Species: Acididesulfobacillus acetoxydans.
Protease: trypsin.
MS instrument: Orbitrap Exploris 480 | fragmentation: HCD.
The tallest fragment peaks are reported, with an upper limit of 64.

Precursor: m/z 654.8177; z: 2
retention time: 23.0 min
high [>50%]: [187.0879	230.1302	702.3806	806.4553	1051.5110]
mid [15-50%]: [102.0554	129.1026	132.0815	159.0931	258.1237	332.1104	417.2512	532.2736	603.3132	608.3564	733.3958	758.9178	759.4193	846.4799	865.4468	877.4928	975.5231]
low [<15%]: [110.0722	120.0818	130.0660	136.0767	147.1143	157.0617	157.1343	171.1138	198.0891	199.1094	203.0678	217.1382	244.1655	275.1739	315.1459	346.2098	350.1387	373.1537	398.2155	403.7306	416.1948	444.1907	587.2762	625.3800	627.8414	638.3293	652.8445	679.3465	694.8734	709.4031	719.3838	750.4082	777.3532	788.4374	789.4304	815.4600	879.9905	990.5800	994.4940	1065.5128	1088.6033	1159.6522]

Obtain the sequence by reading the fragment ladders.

Precursor m/z = 654.8177, charge = 2+, neutral mass = 1307.621 Da.

Starting from water plus a proton (19.018), the y series reads from the C-terminus:
y1 147.1143: +128.0965 = K
y2 275.1739: +128.0596 = Q
y3 346.2098: +71.0359 = A
y4 417.2512: +71.0414 = A
y5 532.2736: +115.0224 = D
y6 603.3132: +71.0396 = A
y7 702.3806: +99.0674 = V
y8 865.4468: +163.0662 = Y
y9 994.4940: +129.0472 = E
y10 1051.5110: +57.0170 = G
From: last y ion; to: whole peptide (MH+); difference: 257.12 = a gap that may be A + W, or E + Q (this step gives no order)

b series, reading in from the N-terminus, initial value a proton (1.007):
b2 258.1237: +257.1164 = a gap that may be A + W, or E + Q (this step gives no order)
b3 315.1459: +57.0222 = G
b4 444.1907: +129.0448 = E
b 777.3532: +333.1625 = a gap that may be F + W (this step gives no order)

Reading, N- to C-terminus: <gap 257.1164>GEYVADAAQK (unresolved stretches are given as masses).

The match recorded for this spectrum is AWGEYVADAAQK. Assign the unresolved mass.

257.1164 Da is AW, whose residues add up to 257.116.
The peptide's calculated mass is 1307.615 Da.

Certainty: very strong, 99%
Fragment matches: 1051.5110 (y10), 702.3806 (y7), 230.1302 (a2), 603.3132 (y6), 258.1237 (b2), 865.4468 (y8), 129.1026 (y1-H2O), 417.2512 (y4), 159.0931 (immonium W), 532.2736 (y5), 102.0554 (immonium E), 346.2098 (y3), 315.1459 (b3), 136.0767 (immonium Y), 994.4940 (y9), 147.1143 (y1), 350.1387 (internal GEY), 444.1907 (b4), 416.1948 (a4), 171.1138 (internal VA), 777.3532 (b7), 373.1537 (internal WGE), 275.1739 (y2)
Likely interfering peptide: KIFSQELEIAPTPLHNK, charge 3, m/z 655.70; its peaks: 398.2155 (y3), 608.3564 (y5), 709.4031 (y6), 733.3958 (b6), 806.4553 (y7), 846.4799 (b7), 877.4928 (y8), 975.5231 (b8), 990.5800 (y9), 1088.6033 (b9)